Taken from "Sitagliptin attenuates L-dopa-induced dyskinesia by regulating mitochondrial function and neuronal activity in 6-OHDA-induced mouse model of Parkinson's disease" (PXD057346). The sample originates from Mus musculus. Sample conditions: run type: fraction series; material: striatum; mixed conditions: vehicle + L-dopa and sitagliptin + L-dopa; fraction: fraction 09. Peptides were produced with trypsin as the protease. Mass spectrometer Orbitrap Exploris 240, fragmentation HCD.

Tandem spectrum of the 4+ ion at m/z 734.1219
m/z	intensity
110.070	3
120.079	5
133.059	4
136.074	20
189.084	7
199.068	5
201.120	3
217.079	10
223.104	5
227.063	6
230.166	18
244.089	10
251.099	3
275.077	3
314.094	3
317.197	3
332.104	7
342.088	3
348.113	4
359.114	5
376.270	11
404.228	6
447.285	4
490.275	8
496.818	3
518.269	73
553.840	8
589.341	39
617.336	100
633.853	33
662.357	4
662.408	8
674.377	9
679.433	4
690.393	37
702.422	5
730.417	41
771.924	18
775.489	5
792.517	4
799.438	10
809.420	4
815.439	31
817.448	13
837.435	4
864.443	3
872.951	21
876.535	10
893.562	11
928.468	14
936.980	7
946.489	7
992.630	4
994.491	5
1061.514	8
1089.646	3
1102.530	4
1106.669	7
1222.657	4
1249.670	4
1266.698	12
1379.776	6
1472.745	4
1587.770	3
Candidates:
#1 [TMT6plex]-SSNVLSEDQDSYLC[Carbamidomethyl]NVTLFRK[TMT6plex]	99%
Formula: C121[13C]8H207N31[15N]2O42S
Calculated mass: 2932.5006 Da
Mass error: -14.3 ppm
Share of listed intensity explained: 93%
Bonds covered: 19 of 20
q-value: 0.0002
From protein: V-type proton ATPase subunit C 1 (Atp6v1c1, Q9Z1G3)
Residues: 212-232
Precursor neutral mass: 2932.458 Da
Annotation: 120.079 is F immonium; 136.074 is Y immonium; 189.084 is internal-SE-CO; 199.068 is internal-SE-H2O; 201.120 is internal-LS; 217.079 is internal-SE; 223.104 is internal-SY-CO; 230.166 is cleaved tag; 244.089 is internal-DQ; 251.099 is internal-SY; 275.077 is internal-C[Carbamidomethyl]N; 314.094 is internal-SED-H2O; 317.197 is b1; 332.104 is internal-SED; 359.114 is internal-DQD; 376.270 is y1; 404.228 is b2; 447.285 is y5^2; 490.275 is a3; 496.818 is y6^2; 518.269 is b3; 553.840 is y7^2; 589.341 is a4; 617.336 is b4; 633.853 is y8^2; 662.408 is y3-NH3; 679.433 is y3; 690.393 is y9^2; 702.422 is a5; 730.417 is b5; 771.924 is y10^2; 775.489 is y4-NH3; 792.517 is y4; 799.438 is b6-H2O; 815.439 is y11^2; 817.448 is b6; 864.443 is y12-NH3^2; 872.951 is y12^2; 876.535 is y5-NH3; 893.562 is y5; 928.468 is y13-NH3^2; 936.980 is y13^2; 946.489 is b7; 992.630 is y6; 994.491 is y14^2; 1061.514 is b8; 1089.646 is y7-NH3; 1102.530 is y16^2; 1106.669 is y7; 1249.670 is y8-NH3; 1266.698 is y8; 1379.776 is y9